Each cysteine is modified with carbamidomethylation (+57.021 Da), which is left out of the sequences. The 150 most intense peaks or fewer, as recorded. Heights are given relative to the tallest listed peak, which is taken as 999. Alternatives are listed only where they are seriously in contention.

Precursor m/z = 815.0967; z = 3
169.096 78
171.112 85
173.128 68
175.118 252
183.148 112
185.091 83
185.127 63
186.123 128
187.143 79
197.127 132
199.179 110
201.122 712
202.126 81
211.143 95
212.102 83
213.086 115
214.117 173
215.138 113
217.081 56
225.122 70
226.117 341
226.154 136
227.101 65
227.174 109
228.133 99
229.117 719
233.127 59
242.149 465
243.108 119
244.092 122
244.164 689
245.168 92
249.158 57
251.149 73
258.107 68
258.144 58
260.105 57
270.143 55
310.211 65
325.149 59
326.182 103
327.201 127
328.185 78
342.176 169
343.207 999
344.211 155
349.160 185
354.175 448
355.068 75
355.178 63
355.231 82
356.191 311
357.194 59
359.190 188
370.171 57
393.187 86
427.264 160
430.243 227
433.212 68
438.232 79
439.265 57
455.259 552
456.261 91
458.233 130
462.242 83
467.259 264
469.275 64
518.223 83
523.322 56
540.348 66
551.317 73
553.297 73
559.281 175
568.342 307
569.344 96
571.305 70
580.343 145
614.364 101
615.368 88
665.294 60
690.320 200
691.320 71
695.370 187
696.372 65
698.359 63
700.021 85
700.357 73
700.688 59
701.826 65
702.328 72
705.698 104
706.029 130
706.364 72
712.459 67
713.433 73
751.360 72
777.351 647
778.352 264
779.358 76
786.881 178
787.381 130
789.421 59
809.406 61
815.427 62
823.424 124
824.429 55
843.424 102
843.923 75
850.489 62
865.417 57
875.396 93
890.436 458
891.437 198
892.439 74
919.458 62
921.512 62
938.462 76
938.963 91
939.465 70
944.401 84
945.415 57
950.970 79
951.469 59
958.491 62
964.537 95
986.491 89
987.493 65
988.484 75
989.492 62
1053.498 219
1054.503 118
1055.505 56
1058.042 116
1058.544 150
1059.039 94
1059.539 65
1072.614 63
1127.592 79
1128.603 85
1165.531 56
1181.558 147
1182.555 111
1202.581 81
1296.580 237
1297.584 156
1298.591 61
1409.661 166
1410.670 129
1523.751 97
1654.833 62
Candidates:
1. IQNVIPQQLLDQYLSMTDPAR	50%
2. LQNVIPQQLLDQYLSMTDPAR	50%
Leucine and isoleucine cannot be told apart here.
Precursor neutral mass: 2442.268 Da
Peak identities (first sequence): 175.118 y1, 343.207 y3, 458.233 y4, 559.281 y5, 690.320 y6, 777.351 y7, 890.436 y8, 1053.498 y9, 1181.558 y10, 1296.580 y11, 1409.661 y12, 938.462 y16²⁺, 242.149 b2, 356.191 b3, 455.259 b4, 568.342 b5, 921.512 b8, 326.182 y3-NH3, 986.491 y17-NH3²⁺, 225.122 b2-NH3, 438.232 b4-NH3, 551.317 b5-NH3, 427.264 a4, 540.348 a5, 809.406 prec-NH3³⁺, 310.211 int. VIP, 327.201 int. NVI, 342.176 int. QNV, 354.175 int. PQQ, 355.231 int. QLL, 433.212 int. LSMT, 467.259 int. IPQQ, 580.343 int. PQQLL, 695.370 int. PQQLLD, 344.211 y3 13C, 355.178 int. PQQ 13C, 357.194 b3 13C, 456.261 b4 13C, 569.344 b5 13C, 691.320 y6 13C, 696.372 int. PQQLLD 13C, 778.352 y7 13C, 779.358 y7 13C2, 891.437 y8 13C, 892.439 y8 13C2, 938.963 y16²⁺ 13C, 939.465 y16²⁺ 13C2, 1054.503 y9 13C, 1055.505 y9 13C2, 1182.555 y10 13C, 1297.584 y11 13C, 1298.591 y11 13C2, 1410.670 y12 13C

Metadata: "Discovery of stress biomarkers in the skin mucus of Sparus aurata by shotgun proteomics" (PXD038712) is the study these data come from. The origin of the sample is Sparus aurata. Recorded for this sample: material: skin mucus; treatment: hypoxia. Proteins were proteolysed with trypsin. Data were collected on Q Exactive.